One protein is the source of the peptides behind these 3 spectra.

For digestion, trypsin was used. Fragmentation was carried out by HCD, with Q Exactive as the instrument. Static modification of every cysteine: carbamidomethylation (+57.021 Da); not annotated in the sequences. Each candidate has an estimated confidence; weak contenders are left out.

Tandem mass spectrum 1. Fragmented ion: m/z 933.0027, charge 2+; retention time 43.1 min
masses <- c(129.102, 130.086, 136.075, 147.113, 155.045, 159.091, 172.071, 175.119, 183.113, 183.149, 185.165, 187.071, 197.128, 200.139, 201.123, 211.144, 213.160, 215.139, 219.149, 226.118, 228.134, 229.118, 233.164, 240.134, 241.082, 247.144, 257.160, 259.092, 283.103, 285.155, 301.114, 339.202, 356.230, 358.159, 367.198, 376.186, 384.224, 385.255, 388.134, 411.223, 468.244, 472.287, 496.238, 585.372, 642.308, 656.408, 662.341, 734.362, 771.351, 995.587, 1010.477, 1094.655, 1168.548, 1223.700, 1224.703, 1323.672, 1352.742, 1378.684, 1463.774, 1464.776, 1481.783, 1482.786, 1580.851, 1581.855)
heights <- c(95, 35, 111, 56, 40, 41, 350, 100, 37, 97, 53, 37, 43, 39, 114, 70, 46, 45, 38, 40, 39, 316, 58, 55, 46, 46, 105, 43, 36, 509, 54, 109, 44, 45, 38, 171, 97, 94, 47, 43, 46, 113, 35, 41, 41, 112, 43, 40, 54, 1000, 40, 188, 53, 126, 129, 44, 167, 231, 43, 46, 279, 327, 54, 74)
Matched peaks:
y_1+	175.119
y_3+	385.255
y_4+	472.287
y_5+	585.372
y_6+	656.408
y_9+	995.587
y_10+	1094.655
y_11+	1223.700
y_12+	1352.742
y_13+	1481.783
y_14+	1580.851
b_2+	172.071
b_3+	285.155
b_4+	384.224
b_6+	642.308
b_7+	771.351
y_13-H2O+	1463.774
b_2-NH3+	155.045
b_4-NH3+	367.198
b_5-NH3+	496.238
a_3+	257.160
a_4+	356.230
internal LS-H2O	183.113
internal PL-CO	183.149
internal LV-CO	185.165
internal VP	197.128
internal NL-CO	200.139
internal LS	201.123
internal PL	211.144
internal LV	213.160
internal NL	228.134
internal VE	229.118
internal EE-H2O	241.082
internal EE	259.092
internal VEE	358.159
internal EEQ(deam)	388.134
internal PLEA	411.223
y_11+ 13C	1224.703
y_13-H2O+ 13C	1464.776
y_13+ 13C	1482.786
y_14+ 13C	1581.855
Proposed sequence: GNLVEEQ(deam)VPLEALSPLR
Confidence: almost certain
Other candidates: none

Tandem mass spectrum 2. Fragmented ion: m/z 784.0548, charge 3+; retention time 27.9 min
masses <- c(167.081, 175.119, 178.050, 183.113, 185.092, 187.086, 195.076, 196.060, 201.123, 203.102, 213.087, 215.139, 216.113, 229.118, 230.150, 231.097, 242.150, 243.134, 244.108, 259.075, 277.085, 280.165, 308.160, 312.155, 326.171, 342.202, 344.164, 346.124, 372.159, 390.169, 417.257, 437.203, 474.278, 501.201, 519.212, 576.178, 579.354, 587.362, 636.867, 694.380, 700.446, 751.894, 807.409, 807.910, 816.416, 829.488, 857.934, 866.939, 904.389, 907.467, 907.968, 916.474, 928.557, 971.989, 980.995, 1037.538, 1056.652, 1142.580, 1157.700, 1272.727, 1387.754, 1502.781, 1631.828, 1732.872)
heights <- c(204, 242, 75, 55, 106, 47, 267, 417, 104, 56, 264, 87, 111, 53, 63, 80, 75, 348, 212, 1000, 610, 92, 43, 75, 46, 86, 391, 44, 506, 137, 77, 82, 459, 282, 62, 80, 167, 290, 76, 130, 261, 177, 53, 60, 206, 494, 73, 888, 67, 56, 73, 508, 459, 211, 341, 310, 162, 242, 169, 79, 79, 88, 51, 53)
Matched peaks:
y_1+	175.119
y_4+	417.257
y_5+	474.278
y_6+	587.362
y_7+	700.446
y_8+	829.488
y_9+	928.557
y_10+	1056.652
y_11+	1157.700
y_11++	579.354
y_12+	1272.727
y_12++	636.867
y_13+	1387.754
y_13++	694.380
y_14+	1502.781
y_14++	751.894
y_15+	1631.828
y_15++	816.416
y_16+	1732.872
y_16++	866.939
y_17++	916.474
y_18++	980.995
y_19++	1037.538
b_2+	277.085
b_3+	390.169
b_4+	519.212
y_15-H2O++	807.409
y_16-H2O++	857.934
y_17-H2O++	907.467
y_17-NH3++	907.968
y_18-H2O++	971.989
b_2-CH4SO+	213.087
b_2-H2O+	259.075
b_3-CH4SO+	326.171
b_3-H2O+	372.159
b_4-H2O+	501.201
internal VT-H2O	183.113
internal VT	201.123
internal TE-CO	203.102
internal IQ(deam)-CO	215.139
internal Q(deam)V	229.118
internal TK	230.150
internal TE	231.097
internal IQ(deam)	243.134
internal IQ(deam)V	342.202
internal TED	346.124
y_15-H2O++ 13C	807.910
Proposed sequence: EM(ox)IQ(deam)VTEDDDTKVELLGGGKR
Confidence: almost certain
Other candidates: none

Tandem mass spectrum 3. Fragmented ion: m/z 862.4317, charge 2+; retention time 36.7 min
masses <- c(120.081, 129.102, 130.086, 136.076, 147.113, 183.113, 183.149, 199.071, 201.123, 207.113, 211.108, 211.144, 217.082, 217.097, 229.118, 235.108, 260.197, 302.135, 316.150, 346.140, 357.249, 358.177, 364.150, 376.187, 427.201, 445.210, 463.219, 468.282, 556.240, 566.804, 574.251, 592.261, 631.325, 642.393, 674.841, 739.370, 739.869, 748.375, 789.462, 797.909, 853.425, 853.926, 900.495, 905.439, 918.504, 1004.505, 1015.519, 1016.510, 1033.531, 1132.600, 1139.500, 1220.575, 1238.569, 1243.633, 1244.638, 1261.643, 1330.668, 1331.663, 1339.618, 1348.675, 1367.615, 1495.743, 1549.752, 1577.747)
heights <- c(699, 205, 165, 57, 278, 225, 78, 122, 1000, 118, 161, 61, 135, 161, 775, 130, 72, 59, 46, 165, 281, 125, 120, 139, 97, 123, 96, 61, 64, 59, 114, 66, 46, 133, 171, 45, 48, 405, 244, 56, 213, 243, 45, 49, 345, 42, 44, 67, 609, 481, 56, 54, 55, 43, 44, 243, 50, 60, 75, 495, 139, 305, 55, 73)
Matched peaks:
y_1+	147.113
y_2+	260.197
y_3+	357.249
y_5+	642.393
y_6+	789.462
y_7+	918.504
y_8+	1033.531
y_9+	1132.600
y_9++	566.804
y_10+	1261.643
y_10++	631.325
y_11+	1348.675
y_11++	674.841
y_12+	1495.743
y_12++	748.375
y_13++	797.909
b_2+	229.118
b_3+	376.187
b_4+	463.219
b_5+	592.261
b_10+	1238.569
b_11+	1367.615
b_13+	1577.747
y_1-H2O+	129.102
y_1-NH3+	130.086
y_4-H2O+	468.282
y_7-H2O+	900.495
y_8-H2O+	1015.519
y_8-NH3+	1016.510
y_10-H2O+	1243.633
y_11-H2O+	1330.668
y_12-H2O++	739.370
b_2-H2O+	211.108
b_3-H2O+	358.177
b_4-H2O+	445.210
b_5-H2O+	574.251
a_2+	201.123
a_11+	1339.618
a_13+	1549.752
precursor-H2O++	853.425
internal PL-CO	183.149
internal SQ(deam)-H2O	199.071
internal FS-CO	207.113
internal PL	211.144
internal SQ(deam)	217.082
internal FS-H2O	217.097
internal FS	235.108
internal SQ(deam)V	316.150
internal FSQ(deam)-H2O	346.140
internal FSQ(deam)	364.150
imm. F	120.081
y_12-H2O++ 13C	739.869
precursor-H2O++ 13C	853.926
y_10-H2O+ 13C	1244.638
y_11-H2O+ 13C	1331.663
Proposed sequence: EVFSQ(deam)VDEFREPLK
Confidence: almost certain
Other candidates: none

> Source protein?
Methyl-coenzyme M reductase I subunit beta (mcrB, O27236, Methanothermobacter thermautotrophicus).

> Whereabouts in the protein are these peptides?
GNLVEEQVPLEALSPLR (15-31), EMIQVTEDDDTKVELLGGGKR (91-111), EVFSQVDEFREPLK (417-430).

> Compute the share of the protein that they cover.
Sequence coverage: 52/443 residues, 12%.